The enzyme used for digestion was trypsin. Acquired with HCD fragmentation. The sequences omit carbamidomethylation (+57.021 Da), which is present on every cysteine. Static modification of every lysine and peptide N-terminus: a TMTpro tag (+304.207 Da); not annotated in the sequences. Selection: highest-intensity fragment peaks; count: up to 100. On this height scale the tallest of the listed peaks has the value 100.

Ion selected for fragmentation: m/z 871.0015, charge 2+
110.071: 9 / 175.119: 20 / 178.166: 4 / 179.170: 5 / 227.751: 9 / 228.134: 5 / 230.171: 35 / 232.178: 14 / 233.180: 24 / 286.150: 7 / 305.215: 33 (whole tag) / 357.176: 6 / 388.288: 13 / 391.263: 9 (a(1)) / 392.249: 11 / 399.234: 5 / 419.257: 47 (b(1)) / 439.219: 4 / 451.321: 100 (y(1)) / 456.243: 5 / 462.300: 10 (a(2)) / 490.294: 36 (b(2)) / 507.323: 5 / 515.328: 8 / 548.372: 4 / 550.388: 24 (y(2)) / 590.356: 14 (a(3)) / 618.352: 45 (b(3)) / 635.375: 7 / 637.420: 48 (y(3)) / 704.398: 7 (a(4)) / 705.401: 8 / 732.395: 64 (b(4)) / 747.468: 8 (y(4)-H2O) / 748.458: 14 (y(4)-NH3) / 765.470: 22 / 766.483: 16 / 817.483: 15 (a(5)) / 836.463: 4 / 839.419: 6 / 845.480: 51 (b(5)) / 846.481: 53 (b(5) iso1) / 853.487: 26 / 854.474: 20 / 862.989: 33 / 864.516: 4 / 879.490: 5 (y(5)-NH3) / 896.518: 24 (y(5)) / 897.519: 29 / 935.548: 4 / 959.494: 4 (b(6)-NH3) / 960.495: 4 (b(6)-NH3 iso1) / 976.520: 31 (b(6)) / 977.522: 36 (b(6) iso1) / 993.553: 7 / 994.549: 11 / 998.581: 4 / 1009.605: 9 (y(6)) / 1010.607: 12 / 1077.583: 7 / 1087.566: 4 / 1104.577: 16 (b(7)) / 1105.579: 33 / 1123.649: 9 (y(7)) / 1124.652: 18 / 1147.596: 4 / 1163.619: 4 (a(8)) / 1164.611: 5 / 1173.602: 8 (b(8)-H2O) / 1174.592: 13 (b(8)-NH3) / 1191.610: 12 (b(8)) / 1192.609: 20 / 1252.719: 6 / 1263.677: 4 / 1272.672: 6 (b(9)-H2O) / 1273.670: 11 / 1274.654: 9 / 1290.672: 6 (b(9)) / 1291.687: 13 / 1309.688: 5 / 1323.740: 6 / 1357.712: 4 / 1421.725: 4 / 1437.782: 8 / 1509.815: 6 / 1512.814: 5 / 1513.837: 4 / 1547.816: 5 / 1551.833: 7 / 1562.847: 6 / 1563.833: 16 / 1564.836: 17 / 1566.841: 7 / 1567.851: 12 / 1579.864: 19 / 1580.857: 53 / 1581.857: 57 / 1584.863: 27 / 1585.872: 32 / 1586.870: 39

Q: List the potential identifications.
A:
1. NAQNLMQSVK - 0.99